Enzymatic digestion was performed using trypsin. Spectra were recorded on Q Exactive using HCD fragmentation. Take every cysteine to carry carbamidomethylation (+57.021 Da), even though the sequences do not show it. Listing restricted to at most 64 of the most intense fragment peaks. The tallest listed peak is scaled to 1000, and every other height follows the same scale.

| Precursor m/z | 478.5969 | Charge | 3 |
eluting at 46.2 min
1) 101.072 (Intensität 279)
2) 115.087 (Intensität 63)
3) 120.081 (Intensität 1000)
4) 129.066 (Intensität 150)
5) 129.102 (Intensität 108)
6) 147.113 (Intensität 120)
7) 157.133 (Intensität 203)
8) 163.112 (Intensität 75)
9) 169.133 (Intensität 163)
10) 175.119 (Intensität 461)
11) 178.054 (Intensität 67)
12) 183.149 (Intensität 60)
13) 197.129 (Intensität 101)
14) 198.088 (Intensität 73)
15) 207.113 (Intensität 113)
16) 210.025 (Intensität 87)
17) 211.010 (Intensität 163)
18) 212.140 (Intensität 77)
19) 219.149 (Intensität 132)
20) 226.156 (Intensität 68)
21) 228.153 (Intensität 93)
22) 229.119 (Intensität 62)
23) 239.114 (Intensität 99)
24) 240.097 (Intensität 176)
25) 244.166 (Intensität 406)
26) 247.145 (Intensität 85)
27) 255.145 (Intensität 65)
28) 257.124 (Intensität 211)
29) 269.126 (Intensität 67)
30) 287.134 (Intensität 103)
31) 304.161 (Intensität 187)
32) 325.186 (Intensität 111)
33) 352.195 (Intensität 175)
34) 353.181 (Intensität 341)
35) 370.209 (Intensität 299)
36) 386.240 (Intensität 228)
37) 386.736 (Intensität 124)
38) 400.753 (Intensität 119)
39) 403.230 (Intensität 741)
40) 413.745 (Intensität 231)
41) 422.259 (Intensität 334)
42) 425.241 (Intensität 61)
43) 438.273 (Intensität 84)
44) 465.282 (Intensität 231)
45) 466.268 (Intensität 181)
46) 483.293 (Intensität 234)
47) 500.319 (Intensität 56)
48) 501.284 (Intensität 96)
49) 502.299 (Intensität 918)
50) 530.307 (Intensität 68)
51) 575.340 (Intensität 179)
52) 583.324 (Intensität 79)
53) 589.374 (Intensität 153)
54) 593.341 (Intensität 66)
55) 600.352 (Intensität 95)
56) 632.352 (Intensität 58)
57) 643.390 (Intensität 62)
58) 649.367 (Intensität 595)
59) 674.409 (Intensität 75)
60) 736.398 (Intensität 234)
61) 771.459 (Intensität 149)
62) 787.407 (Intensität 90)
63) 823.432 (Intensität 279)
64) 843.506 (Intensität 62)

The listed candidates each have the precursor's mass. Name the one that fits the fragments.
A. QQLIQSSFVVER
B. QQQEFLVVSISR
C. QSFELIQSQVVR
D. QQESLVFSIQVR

Pick A, QQLIQSSFVVER. Compare the matched b and y ions: 11 for A, 2 for B, 1 for C and 2 for D.

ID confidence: 99%
Peak assignments:
120.081: Imm-F
502.299: y(4)
403.230: y(3)
649.367: y(5)
175.119: y(1)
353.181: b(3)-NH3
370.209: b(3)
101.072: a(1)
823.432: y(7)
483.293: b(4)
736.398: y(6)
465.282: b(4)-H2O
257.124: b(2)
304.161: y(2)
466.268: b(4)-NH3
240.097: b(2)-NH3
352.195: b(3)-H2O
219.149: internal-FV-CO
325.186: y(5)++
287.134: y(2)-NH3
239.114: b(2)-H2O
247.145: internal-FV
593.341: b(5)-H2O
229.119: internal-VE